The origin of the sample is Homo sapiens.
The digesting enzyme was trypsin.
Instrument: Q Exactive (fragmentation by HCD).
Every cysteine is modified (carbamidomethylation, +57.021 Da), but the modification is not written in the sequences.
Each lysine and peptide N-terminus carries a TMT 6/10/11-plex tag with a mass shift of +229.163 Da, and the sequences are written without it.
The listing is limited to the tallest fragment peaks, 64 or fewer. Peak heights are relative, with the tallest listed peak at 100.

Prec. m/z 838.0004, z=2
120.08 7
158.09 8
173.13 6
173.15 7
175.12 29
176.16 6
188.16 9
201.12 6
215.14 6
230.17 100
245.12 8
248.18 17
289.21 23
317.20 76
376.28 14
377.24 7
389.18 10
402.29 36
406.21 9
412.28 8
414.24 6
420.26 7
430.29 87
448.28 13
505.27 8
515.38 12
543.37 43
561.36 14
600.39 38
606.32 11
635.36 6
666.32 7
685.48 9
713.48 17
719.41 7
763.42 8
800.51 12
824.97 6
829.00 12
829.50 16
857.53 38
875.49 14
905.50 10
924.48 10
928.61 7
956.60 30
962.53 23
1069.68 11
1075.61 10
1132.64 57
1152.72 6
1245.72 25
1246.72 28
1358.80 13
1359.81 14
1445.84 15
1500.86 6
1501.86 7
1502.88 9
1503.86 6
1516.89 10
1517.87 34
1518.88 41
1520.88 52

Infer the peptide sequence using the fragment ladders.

The precursor ion (m/z 838.0004, charge 2+) has a neutral mass of 1673.986 Da.

y ladder (C-terminus first), start = water + proton (19.018):
y1 175.12: +156.10 = R
y(n) 406.21: +231.09 = an unread stretch
y(n) 505.27: +99.06 = V
y(n) 606.32: +101.05 = T
y(n) 719.41: +113.09 = L/I
y(n) 875.49: +156.08 = possibly G + V
y(n) 962.53: +87.04 = S
y(n) 1075.61: +113.08 = L/I
y(n) 1132.64: +57.03 = G
y(n) 1245.72: +113.08 = L/I
y(n) 1358.80: +113.08 = L/I
Step from the final y ion to the whole peptide (MH+): 316.19 = S with the terminal +229.16

Take a proton (1.007) as the start and read the b series from the N-terminus:
b1 317.20: +316.19 = S with the terminal +229.16
b2 430.29: +113.09 = L/I
b3 543.37: +113.08 = L/I
b4 600.39: +57.02 = G
b5 713.48: +113.09 = L/I
b6 800.51: +87.03 = S
b7 857.53: +57.02 = G
b8 956.60: +99.07 = V
b9 1069.68: +113.08 = L/I

Reading, N- to C-terminus: SLLGLSGVLTV{231.09}R (unresolved stretches are given as masses). Mass does not tell L from I, so L stands for either.

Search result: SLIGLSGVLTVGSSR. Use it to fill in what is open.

231.09 Da is GSS, whose residues add up to 231.086.
The whole peptide comes to 1673.988 Da, against 1673.986 measured.

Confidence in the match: firm
Ion assignments:
175.12,y1
406.21,y4
505.27,y5
606.32,y6
719.41,y7
875.49,y9
962.53,y10
1075.61,y11
1132.64,y12
1245.72,y13
1358.80,y14
317.20,b1
430.29,b2
543.37,b3
600.39,b4
713.48,b5
800.51,b6
857.53,b7
956.60,b8
1069.68,b9
158.09,y1-NH3
245.12,y2-NH3
389.18,y4-NH3
412.28,b2-H2O
1152.72,b10-H2O
289.21,a1
402.29,a2
515.38,a3
685.48,a5
928.61,a8
829.00,prec-H2O 2+
173.13,internal LS-CO
201.12,internal LS
215.14,internal LT
230.17,intact tag
829.50,prec-H2O 2+ iso1
1246.72,y13 iso1
1359.81,y14 iso1